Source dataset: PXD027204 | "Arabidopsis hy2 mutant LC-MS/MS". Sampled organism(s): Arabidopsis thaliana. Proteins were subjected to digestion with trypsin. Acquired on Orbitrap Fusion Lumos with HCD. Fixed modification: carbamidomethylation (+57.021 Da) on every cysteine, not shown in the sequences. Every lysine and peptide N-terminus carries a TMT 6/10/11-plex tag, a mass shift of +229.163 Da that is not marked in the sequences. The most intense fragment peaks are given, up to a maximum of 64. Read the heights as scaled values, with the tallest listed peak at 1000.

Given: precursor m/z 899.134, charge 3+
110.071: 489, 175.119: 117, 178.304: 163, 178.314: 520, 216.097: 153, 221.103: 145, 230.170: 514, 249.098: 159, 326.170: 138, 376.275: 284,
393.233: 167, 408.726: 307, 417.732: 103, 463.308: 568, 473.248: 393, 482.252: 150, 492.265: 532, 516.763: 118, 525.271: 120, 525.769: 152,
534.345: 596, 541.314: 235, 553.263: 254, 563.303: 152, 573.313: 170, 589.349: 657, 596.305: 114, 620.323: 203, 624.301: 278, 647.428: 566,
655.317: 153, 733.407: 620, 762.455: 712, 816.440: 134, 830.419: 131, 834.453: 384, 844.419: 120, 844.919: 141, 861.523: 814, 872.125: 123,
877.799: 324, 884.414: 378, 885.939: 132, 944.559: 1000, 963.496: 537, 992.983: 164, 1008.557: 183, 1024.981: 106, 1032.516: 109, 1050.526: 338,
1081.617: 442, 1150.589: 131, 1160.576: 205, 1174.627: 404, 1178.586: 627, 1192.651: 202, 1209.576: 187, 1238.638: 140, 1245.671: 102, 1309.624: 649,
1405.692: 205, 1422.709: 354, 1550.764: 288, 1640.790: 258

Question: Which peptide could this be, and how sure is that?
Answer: FDAGLTESQMIQHM[+15.9949]VDLASK [firm]

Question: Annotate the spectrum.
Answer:
110.071,immonium H
216.097,internal SQ
230.170,tag ion
376.275,y1
463.308,y2
492.265,b2
534.345,y3
541.314,y8-64^2
563.303,b3
573.313,y8^2
620.323,b4
647.428,y4
733.407,b5
762.455,y5
816.440,b6-18
834.453,b6
844.419,b13^2
844.919,b13^2 M+1
861.523,y6
877.799,parent-64^3
944.559,y7-64
963.496,b7
1008.557,y7
1024.981,b16^2
1032.516,b8-18
1050.526,b8
1081.617,y8-64
1150.589,a9
1178.586,b9
1309.624,b10
1405.692,b11-17
1422.709,b11
1550.764,b12
Probable second peptide in the scan: YCAPYPIDMAIVR, 2+, precursor 899.47. Ions: y1 175.119, b2 553.263, y5 589.349, b3 624.301, b5 884.414, y10 1174.627, b8 1209.576, y11 1245.671